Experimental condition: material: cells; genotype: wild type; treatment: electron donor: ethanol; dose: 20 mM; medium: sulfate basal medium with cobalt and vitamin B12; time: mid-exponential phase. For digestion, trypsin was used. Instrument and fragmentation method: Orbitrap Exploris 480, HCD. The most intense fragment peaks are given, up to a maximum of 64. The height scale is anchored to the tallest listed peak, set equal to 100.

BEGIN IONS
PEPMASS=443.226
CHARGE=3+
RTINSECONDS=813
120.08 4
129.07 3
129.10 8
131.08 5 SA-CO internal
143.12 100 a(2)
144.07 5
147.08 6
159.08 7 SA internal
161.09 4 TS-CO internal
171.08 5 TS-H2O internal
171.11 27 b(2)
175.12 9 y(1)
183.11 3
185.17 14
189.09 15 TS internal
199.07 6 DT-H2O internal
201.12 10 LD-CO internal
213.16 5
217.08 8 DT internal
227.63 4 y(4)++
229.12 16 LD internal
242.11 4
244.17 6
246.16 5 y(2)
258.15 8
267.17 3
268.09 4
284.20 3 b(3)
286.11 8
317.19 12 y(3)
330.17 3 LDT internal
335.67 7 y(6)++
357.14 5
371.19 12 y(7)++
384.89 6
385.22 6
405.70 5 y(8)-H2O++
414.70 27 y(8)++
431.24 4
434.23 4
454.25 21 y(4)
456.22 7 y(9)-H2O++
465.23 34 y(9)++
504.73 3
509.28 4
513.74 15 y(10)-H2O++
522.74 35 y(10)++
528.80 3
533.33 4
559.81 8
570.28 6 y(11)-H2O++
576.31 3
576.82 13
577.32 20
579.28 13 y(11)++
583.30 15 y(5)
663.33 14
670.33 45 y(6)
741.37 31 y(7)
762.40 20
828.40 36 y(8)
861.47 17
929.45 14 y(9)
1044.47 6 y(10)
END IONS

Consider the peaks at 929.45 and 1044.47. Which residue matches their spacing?
The match is aspartate (D): gap 115.02, residue mass 115.03.

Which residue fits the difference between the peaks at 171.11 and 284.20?
The two peaks differ by 113.09; this matches leucine or isoleucine (L/I), residue mass 113.08.

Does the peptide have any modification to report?
No, none.

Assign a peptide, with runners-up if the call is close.
GLLDTSASEHAAR
Assignment confidence: 99%

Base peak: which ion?
The ion observed at m/z 143.12 is a(2). It represents the first 2 residues (GL), charge 1+, minus CO.

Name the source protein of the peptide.
ATP synthase gamma chain (atpG, A0A4P6HS73, Solidesulfovibrio carbinolicus), residues 235 to 247.

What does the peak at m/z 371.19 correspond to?
m/z 371.19 represents y(7)++, namely the last 7 residues (ASEHAAR), charge 2+.

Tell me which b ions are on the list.
b2 and b3.